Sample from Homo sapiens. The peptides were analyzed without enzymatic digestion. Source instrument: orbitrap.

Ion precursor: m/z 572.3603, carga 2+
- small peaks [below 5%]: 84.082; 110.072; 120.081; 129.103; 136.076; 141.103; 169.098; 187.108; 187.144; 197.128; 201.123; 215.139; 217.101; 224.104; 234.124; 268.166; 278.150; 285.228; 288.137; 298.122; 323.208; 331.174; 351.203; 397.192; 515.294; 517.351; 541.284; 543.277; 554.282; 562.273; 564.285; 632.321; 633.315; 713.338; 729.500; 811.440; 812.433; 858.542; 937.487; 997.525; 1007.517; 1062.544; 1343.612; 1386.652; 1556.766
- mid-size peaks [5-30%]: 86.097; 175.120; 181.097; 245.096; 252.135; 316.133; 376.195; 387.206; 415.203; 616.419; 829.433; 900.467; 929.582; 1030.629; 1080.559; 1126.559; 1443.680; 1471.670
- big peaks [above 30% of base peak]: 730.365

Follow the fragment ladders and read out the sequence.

The precursor's neutral mass is 1142.706 Da, given m/z 572.3603 and charge 2+.

y series, C-terminal end first, starting from the mass of water plus a proton (19.018):
y1 175.120: +156.102 = R
y 517.351: +342.231 = a gap, not read here
y 616.419: +99.068 = V
y 729.500: +113.081 = L/I
y 858.542: +129.042 = E
y 929.582: +71.040 = A
y 1030.629: +101.047 = T
Remaining mass between the last y ion and MH+: 113.08 = L/I

Sequence with mass gaps: LTAELV<342.231>R. I and L are not distinguished.

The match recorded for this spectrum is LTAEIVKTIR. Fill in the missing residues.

- KTI: calculated 342.227, observed 342.231
Peptide mass: 1142.702 Da (calculated).

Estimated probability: 0.99
Annotated peaks:
ion	m/z
Imm-K-NH3	84.08
Imm-L/I	86.10
y1	175.12
a2	187.14
b2-H2O	197.13
b2	215.14
b3-H2O	268.17
y4	517.35
y5	616.42
y6	729.50
y7	858.54
y8	929.58
y9	1030.63